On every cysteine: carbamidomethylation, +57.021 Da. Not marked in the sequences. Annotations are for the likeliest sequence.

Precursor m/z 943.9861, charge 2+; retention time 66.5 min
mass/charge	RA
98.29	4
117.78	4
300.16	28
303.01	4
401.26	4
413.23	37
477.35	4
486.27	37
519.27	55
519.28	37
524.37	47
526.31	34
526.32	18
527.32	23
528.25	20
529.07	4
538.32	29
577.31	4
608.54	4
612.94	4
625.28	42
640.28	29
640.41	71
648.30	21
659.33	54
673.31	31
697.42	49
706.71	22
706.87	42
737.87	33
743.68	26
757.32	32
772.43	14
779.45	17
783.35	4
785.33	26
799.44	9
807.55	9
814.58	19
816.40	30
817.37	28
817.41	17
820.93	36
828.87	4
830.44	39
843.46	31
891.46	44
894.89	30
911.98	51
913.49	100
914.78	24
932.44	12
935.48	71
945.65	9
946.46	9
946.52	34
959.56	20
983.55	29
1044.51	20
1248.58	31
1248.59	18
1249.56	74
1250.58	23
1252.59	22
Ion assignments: {"y4": 519.28, "y7 +PAE": 816.40, "y9 +LD": 1044.51, "y11 +GM(ox)": 1248.58, "y13^2 +LL": 737.87, "b3 +DLA": 300.16, "b4 +I": 413.23, "b5 +L": 526.32, "b8 +LGM(ox)": 843.46, "y15-H2O^2": 820.93, "p-NH3^2": 935.48}
Sequence: DLAILLGM(ox)LDPAEKDEK
Match confidence: probable, 90%
Chemical formula: C82H139N19O29S; Explained intensity: 21%; Bond coverage: 7 of 16; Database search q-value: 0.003

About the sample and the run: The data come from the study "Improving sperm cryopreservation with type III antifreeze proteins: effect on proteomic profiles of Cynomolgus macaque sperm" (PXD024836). Recorded for this sample: organism: Macaca fascicularis; material: sperm. Proteins were proteolysed with trypsin. The peptides were measured on timsTOF Pro.